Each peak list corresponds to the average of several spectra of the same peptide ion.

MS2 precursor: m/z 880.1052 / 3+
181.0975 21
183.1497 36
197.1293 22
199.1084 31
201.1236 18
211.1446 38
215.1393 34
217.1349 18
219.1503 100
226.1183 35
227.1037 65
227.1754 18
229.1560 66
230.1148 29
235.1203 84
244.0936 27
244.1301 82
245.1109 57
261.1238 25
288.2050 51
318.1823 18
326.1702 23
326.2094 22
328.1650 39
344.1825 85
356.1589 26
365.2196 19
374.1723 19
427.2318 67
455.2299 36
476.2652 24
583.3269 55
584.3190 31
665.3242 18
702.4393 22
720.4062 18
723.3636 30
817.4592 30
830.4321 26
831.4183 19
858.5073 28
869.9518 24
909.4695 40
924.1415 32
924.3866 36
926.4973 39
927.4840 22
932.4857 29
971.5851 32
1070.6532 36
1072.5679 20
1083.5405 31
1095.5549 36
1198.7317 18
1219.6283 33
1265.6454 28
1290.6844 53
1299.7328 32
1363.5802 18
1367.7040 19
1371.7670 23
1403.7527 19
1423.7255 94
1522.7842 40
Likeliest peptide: EPFVFFDPHVGTGLYDDILGLMR
Conf.: 99%
Modified residues: none
Molecular formula: C124H180N28O34S
Calculated mass: 2637.2937 Da
From protein: Uncharacterized HTH-type transcriptional regulator YnfL (ynfL, P77559)
Residues whose order the peaks leave open: E1-P2, F5-P8, G11-T12, G13-L14, G20-R23
Fragment matches: 476.2652 -> y4 | 702.4393 -> y6 | 817.4592 -> y7 | 932.4857 -> y8 | 1095.5549 -> y9 | 1265.6454 -> y11 | 1423.7255 -> y13 | 1522.7842 -> y14 | 830.4321 -> y15++ | 1083.5405 -> y19++ | 227.1037 -> b2 | 374.1723 -> b3 | 869.9518 -> y16-H2O++ | 356.1589 -> b3-H2O | 455.2299 -> b4-H2O | 199.1084 -> a2

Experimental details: In terms of species, the sample is from Escherichia coli. Method used for fragmentation: HCD.